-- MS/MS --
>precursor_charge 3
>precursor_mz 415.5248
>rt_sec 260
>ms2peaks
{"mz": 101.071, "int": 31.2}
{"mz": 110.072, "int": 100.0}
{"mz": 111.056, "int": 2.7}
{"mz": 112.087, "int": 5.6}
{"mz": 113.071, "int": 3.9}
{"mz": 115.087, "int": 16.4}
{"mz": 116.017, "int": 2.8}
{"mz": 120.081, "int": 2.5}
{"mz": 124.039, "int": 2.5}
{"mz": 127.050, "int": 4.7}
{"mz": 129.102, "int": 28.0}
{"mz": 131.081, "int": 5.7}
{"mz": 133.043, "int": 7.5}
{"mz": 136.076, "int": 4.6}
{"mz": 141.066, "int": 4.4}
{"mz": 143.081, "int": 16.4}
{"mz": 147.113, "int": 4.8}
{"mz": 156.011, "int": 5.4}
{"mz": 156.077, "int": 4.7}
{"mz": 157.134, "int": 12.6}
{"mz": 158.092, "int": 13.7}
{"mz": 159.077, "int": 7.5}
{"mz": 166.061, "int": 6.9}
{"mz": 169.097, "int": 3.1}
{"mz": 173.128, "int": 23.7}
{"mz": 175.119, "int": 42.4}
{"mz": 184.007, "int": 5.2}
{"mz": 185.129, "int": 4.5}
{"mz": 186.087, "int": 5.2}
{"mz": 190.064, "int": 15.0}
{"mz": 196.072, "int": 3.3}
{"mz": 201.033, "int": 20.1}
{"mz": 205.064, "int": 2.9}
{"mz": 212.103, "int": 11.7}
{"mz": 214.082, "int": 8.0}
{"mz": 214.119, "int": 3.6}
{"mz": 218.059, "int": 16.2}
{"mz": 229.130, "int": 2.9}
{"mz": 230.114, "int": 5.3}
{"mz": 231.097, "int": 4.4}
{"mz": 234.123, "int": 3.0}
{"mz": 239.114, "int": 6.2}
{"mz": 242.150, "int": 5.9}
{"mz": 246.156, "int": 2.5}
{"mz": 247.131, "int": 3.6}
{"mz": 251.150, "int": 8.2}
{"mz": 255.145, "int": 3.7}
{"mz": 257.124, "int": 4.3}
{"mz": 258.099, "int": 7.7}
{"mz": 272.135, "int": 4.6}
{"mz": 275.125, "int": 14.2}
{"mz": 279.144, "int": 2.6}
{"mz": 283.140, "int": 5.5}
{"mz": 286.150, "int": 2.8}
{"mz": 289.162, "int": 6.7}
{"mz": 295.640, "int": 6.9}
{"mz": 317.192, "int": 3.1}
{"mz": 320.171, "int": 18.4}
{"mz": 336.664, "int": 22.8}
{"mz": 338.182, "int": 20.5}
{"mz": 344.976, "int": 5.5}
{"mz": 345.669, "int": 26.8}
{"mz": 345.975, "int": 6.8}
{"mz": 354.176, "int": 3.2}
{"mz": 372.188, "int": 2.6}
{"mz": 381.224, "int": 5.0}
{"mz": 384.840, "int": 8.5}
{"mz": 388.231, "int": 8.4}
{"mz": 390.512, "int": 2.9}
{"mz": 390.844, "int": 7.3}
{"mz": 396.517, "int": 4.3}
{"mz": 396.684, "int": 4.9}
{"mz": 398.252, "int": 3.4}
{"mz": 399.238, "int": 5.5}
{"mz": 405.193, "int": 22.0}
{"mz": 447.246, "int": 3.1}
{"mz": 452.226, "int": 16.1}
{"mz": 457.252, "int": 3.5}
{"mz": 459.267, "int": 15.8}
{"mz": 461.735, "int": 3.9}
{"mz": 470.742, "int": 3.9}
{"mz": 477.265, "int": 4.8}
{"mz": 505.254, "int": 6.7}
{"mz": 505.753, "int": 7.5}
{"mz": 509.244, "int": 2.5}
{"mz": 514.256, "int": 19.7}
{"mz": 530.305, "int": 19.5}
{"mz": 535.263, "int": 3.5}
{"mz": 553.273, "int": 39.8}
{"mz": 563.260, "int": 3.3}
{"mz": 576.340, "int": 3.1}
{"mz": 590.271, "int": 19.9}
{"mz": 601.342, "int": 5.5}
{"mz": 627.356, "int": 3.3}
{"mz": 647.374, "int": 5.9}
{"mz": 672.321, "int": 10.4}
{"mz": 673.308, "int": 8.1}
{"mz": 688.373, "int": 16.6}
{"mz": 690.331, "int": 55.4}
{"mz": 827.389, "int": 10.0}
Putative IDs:
* GC(cam)SIHHTYNR: secure, 99%
Modifications: carbamidomethylation on C2
Chemical formula: C51H77N19O16S
Error: +0.7 ppm
Intensity explained: 53%
Bond coverage: 9 of 9
Source protein: Fibrocystin-L (CHLRE_07g340450v5, A0A2K3DKH4)
Observed mass: 1243.553 Da
Order taken from the database: none
What each peak is:
| m/z | ion |
|---|---|
| 110.07 | H immonium |
| 112.09 | R-NH3 immonium |
| 133.04 | C(cam) immonium |
| 136.08 | Y immonium |
| 158.09 | y1-NH3 |
| 175.12 | y1 |
| 190.06 | a2 |
| 218.06 | b2 |
| 239.11 | HT internal |
| 247.13 | HH-CO internal |
| 251.15 | IH internal |
| 272.14 | y2-NH3 |
| 275.13 | HH internal |
| 289.16 | y2 |
| 320.17 | SIH-H2O internal |
| 336.66 | y5-H2O++ |
| 338.18 | SIH internal |
| 345.67 | y5++ |
| 396.52 | y9+++ |
| 405.19 | y6-H2O++ |
| 452.23 | y3 |
| 461.74 | y7-H2O++ |
| 470.74 | y7++ |
| 505.25 | y8-H2O++ |
| 505.75 | y8-H2O++ M+1 |
| 514.26 | y8++ |
| 535.26 | y4-H2O |
| 553.27 | y4 |
| 672.32 | y5-H2O |
| 673.31 | y5-NH3 |
| 690.33 | y5 |
| 827.39 | y6 |

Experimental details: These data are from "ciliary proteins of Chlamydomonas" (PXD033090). The analysed material came from Chlamydomonas reinhardtii. Conditions of this sample: strain: 21gr (CC-1690, mt+); genotype: wild type; material: cilia. The enzyme used for digestion was trypsin. The measurements used Q Exactive HF as the mass spectrometer and HCD for fragmentation.